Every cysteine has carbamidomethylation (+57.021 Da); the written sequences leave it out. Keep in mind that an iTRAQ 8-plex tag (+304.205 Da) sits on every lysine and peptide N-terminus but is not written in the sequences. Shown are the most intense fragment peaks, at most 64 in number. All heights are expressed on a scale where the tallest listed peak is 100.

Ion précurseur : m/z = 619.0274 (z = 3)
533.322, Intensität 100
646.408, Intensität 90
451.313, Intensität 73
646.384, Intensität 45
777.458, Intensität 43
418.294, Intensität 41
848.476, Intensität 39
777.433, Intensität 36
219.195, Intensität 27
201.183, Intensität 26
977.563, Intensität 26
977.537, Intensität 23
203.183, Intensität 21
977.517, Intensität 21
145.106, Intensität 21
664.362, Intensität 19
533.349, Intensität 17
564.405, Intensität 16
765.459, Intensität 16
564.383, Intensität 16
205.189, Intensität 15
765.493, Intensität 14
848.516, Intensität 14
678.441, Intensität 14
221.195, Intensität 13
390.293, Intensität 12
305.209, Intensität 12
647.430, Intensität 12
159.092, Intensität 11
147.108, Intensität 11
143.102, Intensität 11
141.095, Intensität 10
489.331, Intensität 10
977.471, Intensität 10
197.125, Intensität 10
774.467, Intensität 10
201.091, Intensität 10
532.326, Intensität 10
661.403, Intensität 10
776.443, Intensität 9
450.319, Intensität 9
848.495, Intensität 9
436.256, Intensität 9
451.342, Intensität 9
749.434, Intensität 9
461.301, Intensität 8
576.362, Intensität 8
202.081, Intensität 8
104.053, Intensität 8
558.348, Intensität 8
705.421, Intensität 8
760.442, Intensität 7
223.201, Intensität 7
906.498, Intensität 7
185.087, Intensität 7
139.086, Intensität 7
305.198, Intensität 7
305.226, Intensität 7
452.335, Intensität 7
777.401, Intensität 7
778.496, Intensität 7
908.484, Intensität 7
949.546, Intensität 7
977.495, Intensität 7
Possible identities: {"LDLMAEISNLK": "almost certain, 99%"}
Elemental formula: C68[13C]14H143N19[15N]2O24S; Theoretical neutral mass: 1854.0746 Da; Share of listed intensity explained: 41%; Protein match: SAM domain-containing protein (PPFIBP1, A0ABI7XI43); Taxon: Felis catus; Precursor neutral mass: 1854.060 Da
Ion assignments: 451.313 is y1, 564.405 is y2, 678.441 is y3, 418.294 is b1, 533.322 is b2, 646.408 is b3, 777.458 is b4, 848.476 is b5, 977.537 is b6, 104.053 is imm(M), 305.209 is cleaved tag

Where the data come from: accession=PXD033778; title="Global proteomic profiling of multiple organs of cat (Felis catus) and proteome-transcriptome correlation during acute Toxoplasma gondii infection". The origin of the sample is Felis catus. Experimental condition: time: 7 days post-infection. The proteins were cleaved with trypsin. The instrument in this experiment was TripleTOF 5600.